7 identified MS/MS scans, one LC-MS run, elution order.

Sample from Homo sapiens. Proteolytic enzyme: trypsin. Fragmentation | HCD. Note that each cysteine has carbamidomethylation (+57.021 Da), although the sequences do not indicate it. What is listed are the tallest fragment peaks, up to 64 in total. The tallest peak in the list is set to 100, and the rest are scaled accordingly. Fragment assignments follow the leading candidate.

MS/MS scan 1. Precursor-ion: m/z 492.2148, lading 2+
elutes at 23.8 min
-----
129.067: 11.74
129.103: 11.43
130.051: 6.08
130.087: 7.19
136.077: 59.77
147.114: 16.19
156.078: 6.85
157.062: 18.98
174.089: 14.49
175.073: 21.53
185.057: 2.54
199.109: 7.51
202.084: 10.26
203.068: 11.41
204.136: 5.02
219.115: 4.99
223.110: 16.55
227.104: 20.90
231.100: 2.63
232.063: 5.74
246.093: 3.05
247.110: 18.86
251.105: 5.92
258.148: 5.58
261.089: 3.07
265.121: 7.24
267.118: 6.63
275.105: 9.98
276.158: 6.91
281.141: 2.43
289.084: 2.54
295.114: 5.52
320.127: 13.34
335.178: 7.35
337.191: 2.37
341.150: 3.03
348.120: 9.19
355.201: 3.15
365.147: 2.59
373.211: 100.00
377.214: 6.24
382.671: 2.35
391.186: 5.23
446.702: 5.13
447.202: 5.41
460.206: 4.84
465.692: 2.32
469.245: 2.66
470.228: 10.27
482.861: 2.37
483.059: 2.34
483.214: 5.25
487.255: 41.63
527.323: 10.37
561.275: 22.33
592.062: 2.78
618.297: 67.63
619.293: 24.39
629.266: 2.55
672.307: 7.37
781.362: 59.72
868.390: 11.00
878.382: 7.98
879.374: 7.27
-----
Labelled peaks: y1-H2O (129.103), y1-NH3 (130.087), imm. Y (136.077), y1 (147.114), a2 (175.073), b2-H2O (185.057), PE-CO internal (199.109), b2 (203.068), SY-CO internal (223.110), PE internal (227.104), MN internal (246.093), SY internal (251.105), y2-H2O (258.148), YM-CO internal (267.118), y2 (276.158), YM internal (295.114), NPE internal (341.150), b3-H2O (348.120), y3-H2O (355.201), y3 (373.211), y6-NH3++ (382.671), y6++ (391.186), y4-H2O (469.245), y4-NH3 (470.228), precursor-H2O++ (483.214), y4 (487.255), y5 (618.297), y6 (781.362), y7 (868.390)
Candidate: N(+0.98)SYMNPEK
Confidence: 0.98
Other contenders: none found
PTMs: deamidation on N1
Calculated mass: 982.4066 Da
Explained intensity: 66%
Bonds covered: 7 of 7
Taxon: Homo sapiens

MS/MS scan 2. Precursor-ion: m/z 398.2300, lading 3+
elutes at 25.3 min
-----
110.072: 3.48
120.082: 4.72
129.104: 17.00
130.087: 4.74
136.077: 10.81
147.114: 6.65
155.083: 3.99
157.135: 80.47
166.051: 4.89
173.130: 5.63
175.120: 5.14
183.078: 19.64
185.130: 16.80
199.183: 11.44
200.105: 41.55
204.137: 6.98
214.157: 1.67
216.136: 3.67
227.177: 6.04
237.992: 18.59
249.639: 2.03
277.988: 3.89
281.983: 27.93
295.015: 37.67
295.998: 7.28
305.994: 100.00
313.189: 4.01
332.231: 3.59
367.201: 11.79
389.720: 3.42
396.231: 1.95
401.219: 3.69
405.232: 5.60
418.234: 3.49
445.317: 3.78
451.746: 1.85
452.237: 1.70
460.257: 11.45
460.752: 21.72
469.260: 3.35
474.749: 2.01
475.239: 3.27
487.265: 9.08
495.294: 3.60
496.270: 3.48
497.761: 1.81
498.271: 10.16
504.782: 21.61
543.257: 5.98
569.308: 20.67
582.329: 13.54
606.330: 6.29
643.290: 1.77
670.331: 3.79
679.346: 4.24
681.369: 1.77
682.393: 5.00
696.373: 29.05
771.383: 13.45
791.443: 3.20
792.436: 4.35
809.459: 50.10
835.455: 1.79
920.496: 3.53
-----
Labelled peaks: y1-H2O (129.104), y1-NH3 (130.087), imm. Y (136.077), y1 (147.114), a2 (157.135), b2 (185.130), AQ internal (200.105), y2 (204.137), SK internal (216.136), IAQ internal (313.189), y3 (367.201), y7-H2O++ (396.231), y7++ (405.232), y8-H2O++ (460.257), y8-NH3++ (460.752), y8++ (469.260), y4 (495.294), y9-NH3++ (496.270), y9++ (504.782), y5 (582.329), y6-NH3 (679.346), b7-NH3 (681.369), y6 (696.373), y7-H2O (791.443), y7-NH3 (792.436), y7 (809.459), y8-NH3 (920.496)
Candidate: AIAQLNSKYGK
Confidence: 0.99
Other contenders: none found
PTMs: none
Calculated mass: 1191.6612 Da
Explained intensity: 51%
Bonds covered: 9 of 10
Taxon: Homo sapiens

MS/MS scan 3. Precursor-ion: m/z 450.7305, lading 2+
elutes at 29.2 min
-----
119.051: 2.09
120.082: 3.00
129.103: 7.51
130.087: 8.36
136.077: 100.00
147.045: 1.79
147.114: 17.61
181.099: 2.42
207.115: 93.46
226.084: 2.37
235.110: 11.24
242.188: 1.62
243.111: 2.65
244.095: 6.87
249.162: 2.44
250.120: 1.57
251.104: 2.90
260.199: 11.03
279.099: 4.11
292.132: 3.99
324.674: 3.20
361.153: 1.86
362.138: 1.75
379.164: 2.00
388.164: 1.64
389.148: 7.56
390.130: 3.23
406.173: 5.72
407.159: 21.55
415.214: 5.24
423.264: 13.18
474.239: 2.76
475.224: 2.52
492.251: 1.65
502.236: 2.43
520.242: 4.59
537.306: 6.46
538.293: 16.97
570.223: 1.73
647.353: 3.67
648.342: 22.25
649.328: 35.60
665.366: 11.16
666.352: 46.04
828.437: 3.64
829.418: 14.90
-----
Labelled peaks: y1-H2O (129.103), y1-NH3 (130.087), imm. Y (136.077), y1 (147.114), a2 (207.115), b2 (235.110), y2-H2O (242.188), QN(+0.98) internal (244.095), N(+0.98)Y-CO internal (251.104), y2 (260.199), N(+0.98)Y internal (279.099), YQ internal (292.132), YQN(+0.98) internal (407.159), y6++ (415.214), y3 (423.264), QN(+0.98)YI internal (520.242), y4 (538.293), YQN(+0.98)Y internal (570.223), y5-NH3 (649.328), y5 (666.352), y6 (829.418)
Candidate: AYQN(+0.98)YIK
Confidence: 0.90
Other contenders: AYQ(+0.98)NYIK, probability 0.05
PTMs: deamidation on N4
Calculated mass: 899.4389 Da
Explained intensity: 81%
Bonds covered: 6 of 6
Taxon: Homo sapiens

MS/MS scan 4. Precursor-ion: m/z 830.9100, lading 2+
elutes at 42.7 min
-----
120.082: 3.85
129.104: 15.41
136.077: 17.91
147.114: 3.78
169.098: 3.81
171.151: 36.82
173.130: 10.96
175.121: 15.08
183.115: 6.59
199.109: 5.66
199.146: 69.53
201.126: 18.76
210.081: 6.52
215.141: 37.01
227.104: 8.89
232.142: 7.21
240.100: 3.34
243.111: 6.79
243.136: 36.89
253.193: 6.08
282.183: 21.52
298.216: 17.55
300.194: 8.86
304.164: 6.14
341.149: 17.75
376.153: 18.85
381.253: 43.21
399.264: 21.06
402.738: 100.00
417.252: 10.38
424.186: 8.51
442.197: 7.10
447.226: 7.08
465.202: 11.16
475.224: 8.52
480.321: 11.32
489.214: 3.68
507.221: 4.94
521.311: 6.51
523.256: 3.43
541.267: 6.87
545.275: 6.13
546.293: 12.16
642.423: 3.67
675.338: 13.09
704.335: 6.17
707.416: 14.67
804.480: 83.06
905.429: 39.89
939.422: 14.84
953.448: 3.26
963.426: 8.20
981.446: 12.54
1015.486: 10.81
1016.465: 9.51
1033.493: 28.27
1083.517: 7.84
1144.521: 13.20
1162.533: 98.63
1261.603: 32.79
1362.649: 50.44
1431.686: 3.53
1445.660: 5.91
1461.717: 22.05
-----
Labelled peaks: a2 (171.151), VT-CO internal (173.130), y1 (175.121), VT-H2O internal (183.115), b2 (199.146), VT internal (201.126), EL-CO internal (215.141), EL internal (243.136), VVT-H2O internal (282.183), b3 (298.216), VVT internal (300.194), y2 (304.164), b4-H2O (381.253), b4 (399.264), y3 (417.252), b5-H2O (480.321), y4 (546.293), y5 (675.338), y7 (905.429), y8-H2O (1015.486), y8-NH3 (1016.465), y8 (1033.493), y9-H2O (1144.521), y9 (1162.533), y10 (1261.603), y11 (1362.649), y12 (1461.717)
Candidate: VVVTVEQTEEELER as its M+1 isotope
Confidence: 0.90
Other contenders: none found
PTMs: none
Calculated mass: 1658.8363 Da
Explained intensity: 60%
Bonds covered: 11 of 13
Taxon: Homo sapiens

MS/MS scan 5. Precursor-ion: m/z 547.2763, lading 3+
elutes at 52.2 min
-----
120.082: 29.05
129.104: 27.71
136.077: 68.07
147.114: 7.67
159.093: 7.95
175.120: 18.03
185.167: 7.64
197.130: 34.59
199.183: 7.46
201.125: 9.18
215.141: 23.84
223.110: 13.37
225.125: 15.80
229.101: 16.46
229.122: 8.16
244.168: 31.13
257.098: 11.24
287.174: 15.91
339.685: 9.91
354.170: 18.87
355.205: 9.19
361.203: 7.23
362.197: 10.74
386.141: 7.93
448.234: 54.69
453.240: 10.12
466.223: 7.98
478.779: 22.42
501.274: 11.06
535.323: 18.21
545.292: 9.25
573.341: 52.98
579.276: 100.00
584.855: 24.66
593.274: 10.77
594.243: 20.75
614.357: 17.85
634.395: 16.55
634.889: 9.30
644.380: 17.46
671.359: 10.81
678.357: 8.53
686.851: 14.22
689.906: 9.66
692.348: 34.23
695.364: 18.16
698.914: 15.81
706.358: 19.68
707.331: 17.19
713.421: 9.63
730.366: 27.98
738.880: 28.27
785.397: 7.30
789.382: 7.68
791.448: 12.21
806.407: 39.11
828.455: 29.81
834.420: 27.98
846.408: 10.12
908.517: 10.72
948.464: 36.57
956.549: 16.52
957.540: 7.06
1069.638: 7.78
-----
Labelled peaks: imm. Y (136.077), imm. W (159.093), y1 (175.120), DL-CO internal (201.125), a2 (223.110), DL internal (229.122), y2 (361.203), y3 (448.234), b8-NH3++ (466.223), y4 (579.276), b5 (593.274), y11-NH3++ (686.851), y11++ (695.364), b6 (706.358), y12-NH3++ (730.366), y12++ (738.880), y6-NH3 (789.382), y6 (806.407), b7 (834.420), b8 (948.464)
Candidate: YSARDLQNLMSWR
Confidence: 0.99
Other contenders: none found
PTMs: none
Calculated mass: 1638.7937 Da
Explained intensity: 42%
Bonds covered: 10 of 12
Taxon: Homo sapiens

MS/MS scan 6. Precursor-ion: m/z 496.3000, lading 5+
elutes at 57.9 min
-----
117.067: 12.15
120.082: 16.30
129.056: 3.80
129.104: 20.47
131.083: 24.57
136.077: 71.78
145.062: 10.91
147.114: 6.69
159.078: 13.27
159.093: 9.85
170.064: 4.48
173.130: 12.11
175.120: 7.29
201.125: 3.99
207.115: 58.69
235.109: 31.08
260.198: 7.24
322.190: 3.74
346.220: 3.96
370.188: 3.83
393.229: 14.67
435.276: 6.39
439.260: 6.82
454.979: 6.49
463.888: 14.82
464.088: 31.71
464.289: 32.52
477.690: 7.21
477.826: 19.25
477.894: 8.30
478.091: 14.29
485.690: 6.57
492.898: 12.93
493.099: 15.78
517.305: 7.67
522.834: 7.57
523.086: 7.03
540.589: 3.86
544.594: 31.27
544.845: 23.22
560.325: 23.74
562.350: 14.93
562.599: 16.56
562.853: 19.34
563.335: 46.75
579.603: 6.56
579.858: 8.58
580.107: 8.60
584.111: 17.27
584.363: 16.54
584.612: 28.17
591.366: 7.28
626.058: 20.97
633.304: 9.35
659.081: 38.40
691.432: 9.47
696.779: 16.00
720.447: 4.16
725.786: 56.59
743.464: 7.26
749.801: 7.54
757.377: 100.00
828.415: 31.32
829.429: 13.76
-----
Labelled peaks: a2 (117.067), imm. F (120.082), b2 (145.062), imm. W (159.093), y1 (175.120), y6++ (346.220), y3 (393.229), y7++ (439.260), precursor-NH3^5 (492.898), precursor-NH3^5 isotope (493.099), y9++ (517.305), y5 (563.335), y16+++ (626.058), y17+++ (659.081), y6 (691.432), y18+++ (696.779), y19+++ (725.786)
Candidate: GSSASLVLKRLGFKGVWKGLFAR
Confidence: 0.99
Other contenders: none found
PTMs: none
Calculated mass: 2476.4431 Da
Explained intensity: 27%
Bonds covered: 11 of 22
Taxon: Homo sapiens

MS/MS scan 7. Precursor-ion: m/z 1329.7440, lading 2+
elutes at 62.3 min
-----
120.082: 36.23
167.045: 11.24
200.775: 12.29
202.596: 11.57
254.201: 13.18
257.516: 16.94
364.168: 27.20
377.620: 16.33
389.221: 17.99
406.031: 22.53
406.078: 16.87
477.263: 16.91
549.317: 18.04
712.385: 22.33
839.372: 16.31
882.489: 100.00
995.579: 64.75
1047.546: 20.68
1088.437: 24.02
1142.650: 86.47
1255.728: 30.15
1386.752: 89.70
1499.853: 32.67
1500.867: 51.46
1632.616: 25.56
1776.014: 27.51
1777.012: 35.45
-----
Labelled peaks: imm. F (120.082), b3-H2O (364.168), FLQ internal (389.221), y4 (549.317), y5 (712.385), y7 (882.489), y8 (995.579), y9 (1142.650), y10 (1255.728), y11 (1386.752), y12 (1499.853), y12 isotope (1500.867), y14 (1776.014), b14 (1777.012)
Candidate: FSFFLQIYLIMIFLGLYINFR
Confidence: 0.90
Other contenders: none found
PTMs: none
Calculated mass: 2657.4484 Da
Explained intensity: 74%
Bonds covered: 9 of 20
Taxon: Homo sapiens